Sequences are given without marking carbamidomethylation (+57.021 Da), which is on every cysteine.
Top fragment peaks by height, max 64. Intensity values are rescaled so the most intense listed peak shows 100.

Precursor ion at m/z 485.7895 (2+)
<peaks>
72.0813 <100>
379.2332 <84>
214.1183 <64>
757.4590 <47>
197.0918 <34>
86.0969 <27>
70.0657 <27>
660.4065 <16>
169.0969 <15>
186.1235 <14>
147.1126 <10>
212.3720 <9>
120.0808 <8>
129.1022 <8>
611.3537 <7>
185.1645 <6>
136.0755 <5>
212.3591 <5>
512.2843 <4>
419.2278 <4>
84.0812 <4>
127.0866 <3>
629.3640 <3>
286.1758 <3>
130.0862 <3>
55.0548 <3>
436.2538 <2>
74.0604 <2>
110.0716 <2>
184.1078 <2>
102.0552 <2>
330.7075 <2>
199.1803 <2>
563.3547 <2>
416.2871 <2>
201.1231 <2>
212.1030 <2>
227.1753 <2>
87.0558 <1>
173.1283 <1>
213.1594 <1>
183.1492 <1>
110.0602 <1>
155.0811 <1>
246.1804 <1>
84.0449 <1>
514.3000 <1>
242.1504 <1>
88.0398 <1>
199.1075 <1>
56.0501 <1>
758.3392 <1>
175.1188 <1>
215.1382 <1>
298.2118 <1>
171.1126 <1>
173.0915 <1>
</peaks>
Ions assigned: [(147.1126, "y1"), (246.1804, "y2"), (416.2871, "y4"), (563.3547, "y5"), (660.4065, "y6"), (330.7075, "y6(2+)"), (757.4590, "y7"), (379.2332, "y7(2+)"), (436.2538, "y8(2+)"), (214.1183, "b2"), (129.1022, "y1-H2O"), (130.0862, "y1-NH3"), (197.0918, "b2-NH3"), (186.1235, "a2"), (171.1126, "internal GL"), (184.1078, "internal NP-CO"), (185.1645, "internal LV-CO"), (212.1030, "internal NP"), (213.1594, "internal LV"), (512.2843, "internal PPFGL"), (514.3000, "internal PFGLV"), (611.3537, "internal PPFGLV"), (70.0657, "P immonium"), (72.0813, "V immonium"), (84.0812, "K-NH3 immonium"), (86.0969, "L/I immonium"), (87.0558, "N immonium"), (120.0808, "F immonium")]
Top hit: VNPPFGLVK [near certain]
Mods: none; Molecular formula: C47H75N11O11; Intensity explained: 86%; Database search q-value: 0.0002; Source protein: leucine--tRNA ligase (CNAG_06123, J9VVR3); Protein positions: 403-411; Observed mass: 969.564 Da

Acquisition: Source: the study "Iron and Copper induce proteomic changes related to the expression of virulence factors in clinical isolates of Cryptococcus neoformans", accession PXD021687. The origin of the sample is Cryptococcus neoformans VNI. Sample details: strain: clinical isolate 2807 (VNI); material: cytoplasmic protein extract of yeast cells; medium: minimal medium. Proteins were subjected to digestion with trypsin. For these measurements the instrument was Q Exactive HF.